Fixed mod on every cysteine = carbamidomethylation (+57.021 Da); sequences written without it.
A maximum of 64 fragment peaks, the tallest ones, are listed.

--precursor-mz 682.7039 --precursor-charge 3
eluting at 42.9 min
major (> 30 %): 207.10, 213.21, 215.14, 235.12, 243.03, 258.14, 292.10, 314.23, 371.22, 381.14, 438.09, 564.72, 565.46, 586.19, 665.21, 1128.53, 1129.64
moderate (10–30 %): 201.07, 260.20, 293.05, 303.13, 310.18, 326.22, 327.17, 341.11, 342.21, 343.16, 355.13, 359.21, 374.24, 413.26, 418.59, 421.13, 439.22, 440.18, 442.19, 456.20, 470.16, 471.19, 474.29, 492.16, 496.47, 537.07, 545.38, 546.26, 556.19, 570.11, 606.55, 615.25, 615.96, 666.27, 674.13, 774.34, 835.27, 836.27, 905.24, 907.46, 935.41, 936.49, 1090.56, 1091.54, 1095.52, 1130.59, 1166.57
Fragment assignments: y2+ = 260.20 | y6++ = 359.21 | y7+ = 774.34 | y11+ = 1128.53 | y11++ = 564.72 | y12++ = 615.25 | b2+ = 235.12 | b3+ = 292.10 | b5+ = 492.16 | b11++ = 537.07 | b14++ = 665.21 | y3-NH3+ = 314.23 | a2+ = 207.10
Possible sequences:
* AYGAELVLTPGAEGMK[Butyryl]GAIK (speculative)
* AYGAELVLTPGAEGMKGAIK[Butyryl] (speculative)
Precursor neutral mass: 2045.090 Da

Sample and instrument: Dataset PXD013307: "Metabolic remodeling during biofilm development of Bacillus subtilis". organism=Bacillus subtilis subsp. subtilis NCIB 3610 = ATCC 6051 = DSM 10. Sample conditions: strain: NCIB 3610; material: pellicle biofilm cells; time: 28 h. Digestion was done with trypsin. Tandem mass spectra were obtained by HCD. Fragment masses are of low resolution, good to about 0.5 m/z.